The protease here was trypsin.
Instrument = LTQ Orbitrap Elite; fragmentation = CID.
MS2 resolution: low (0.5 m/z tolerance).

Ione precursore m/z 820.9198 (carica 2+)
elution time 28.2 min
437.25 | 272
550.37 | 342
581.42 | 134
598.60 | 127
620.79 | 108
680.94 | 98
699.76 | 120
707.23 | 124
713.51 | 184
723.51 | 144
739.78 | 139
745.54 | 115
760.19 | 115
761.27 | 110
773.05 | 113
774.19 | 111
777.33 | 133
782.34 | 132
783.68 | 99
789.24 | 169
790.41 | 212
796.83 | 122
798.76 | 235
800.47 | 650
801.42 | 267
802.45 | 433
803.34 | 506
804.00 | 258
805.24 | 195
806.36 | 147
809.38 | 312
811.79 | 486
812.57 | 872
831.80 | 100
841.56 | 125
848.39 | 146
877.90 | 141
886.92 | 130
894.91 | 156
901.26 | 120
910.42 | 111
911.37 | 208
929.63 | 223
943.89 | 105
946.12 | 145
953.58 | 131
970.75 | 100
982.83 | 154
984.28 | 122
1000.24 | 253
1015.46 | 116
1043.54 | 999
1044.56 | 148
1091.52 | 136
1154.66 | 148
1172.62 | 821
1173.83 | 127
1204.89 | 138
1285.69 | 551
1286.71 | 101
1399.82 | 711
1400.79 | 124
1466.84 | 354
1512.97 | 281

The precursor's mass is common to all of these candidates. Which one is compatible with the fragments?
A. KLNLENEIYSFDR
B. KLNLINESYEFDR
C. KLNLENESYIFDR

C, sequence KLNLENESYIFDR. Matches (b and y ions) = 12 for A, 7 for B and 15 for C.

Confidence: almost certain, 99%
Fragment ions: 1043.54: y8, 1172.62: y9, 1399.82: y11, 800.47: y6, 1285.69: y10, 811.79: parent-H2O++, 1466.84: b12, 550.37: y4, 437.25: y3, 801.42: y6 isotope, 929.63: y7, 713.51: y5, 1044.56: y8 isotope, 1091.52: b9, 581.42: b5-NH3, 841.56: b7, 1400.79: y11 isotope, 1286.71: y10 isotope